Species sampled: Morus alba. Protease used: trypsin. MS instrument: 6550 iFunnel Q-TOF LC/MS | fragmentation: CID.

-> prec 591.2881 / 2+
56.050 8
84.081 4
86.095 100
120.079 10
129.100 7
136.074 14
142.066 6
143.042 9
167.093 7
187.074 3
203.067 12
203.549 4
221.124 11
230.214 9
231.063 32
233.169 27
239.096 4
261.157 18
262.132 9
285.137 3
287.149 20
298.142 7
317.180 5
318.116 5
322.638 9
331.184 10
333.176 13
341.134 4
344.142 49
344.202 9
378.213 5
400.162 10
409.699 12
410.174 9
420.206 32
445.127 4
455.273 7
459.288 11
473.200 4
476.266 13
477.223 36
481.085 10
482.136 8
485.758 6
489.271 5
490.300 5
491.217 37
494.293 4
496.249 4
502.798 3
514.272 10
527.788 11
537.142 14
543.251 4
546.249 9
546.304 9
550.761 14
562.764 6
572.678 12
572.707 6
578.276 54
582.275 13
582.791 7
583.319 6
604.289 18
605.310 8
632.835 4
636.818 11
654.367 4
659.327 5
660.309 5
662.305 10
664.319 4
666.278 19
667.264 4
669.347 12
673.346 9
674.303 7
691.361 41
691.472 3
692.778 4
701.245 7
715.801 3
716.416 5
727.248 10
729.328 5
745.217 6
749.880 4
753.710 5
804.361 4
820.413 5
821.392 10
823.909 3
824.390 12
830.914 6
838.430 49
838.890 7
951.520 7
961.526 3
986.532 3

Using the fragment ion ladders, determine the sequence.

In neutral form, the 2+ precursor at m/z 591.2881 has a mass of 1180.562 Da.

Here is the y series, read from the C-terminus and starting from water plus a proton (19.018):
y ion 333.176: +314.158 = tentatively K + W, order unknown
y ion 420.206: +87.030 = S
y ion 477.223: +57.017 = G
y ion 578.276: +101.053 = T
y ion 691.361: +113.085 = L/I
y ion 838.430: +147.069 = F
y ion 951.520: +113.090 = L/I
Going from the last y ion to the whole peptide (MH+): 230.05 = possibly D + D

The b-ion series, read from the N-terminus, with a start of 1.007 (one proton):
b2 231.063: +230.056 = possibly D + D
b3 344.142: +113.079 = L/I
b4 491.217: +147.075 = F
b5 604.289: +113.072 = L/I

Together the steps give <gap 230.056>LFLTGS<gap 314.158>, with each open stretch written as its mass. Read L as L or I.

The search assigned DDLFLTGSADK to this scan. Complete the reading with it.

230.056: DD, 230.054 by calculation
314.158: ADK, 314.159 by calculation
Whole peptide: calculated 1180.561 Da, measured 1180.562.

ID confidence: 0.99
Assignments: immonium K-NH3 at 84.081 | immonium L/I at 86.095 | immonium F at 120.079 | y1-H2O at 129.100 | a2 at 203.067 | b2 at 231.063 | internal LF at 261.157 | y3 at 333.176 | b3 at 344.142 | y4 at 420.206 | b4-H2O at 473.200 | y9^2+ at 476.266 | y5 at 477.223 | internal DLFL at 489.271 | b4 at 491.217 | y6 at 578.276 | precursor-H2O^2+ at 582.275 | b5 at 604.289 | y7-H2O at 673.346 | y7 at 691.361 | y8-H2O at 820.413 | y8-NH3 at 821.392 | y8 at 838.430 | y9 at 951.520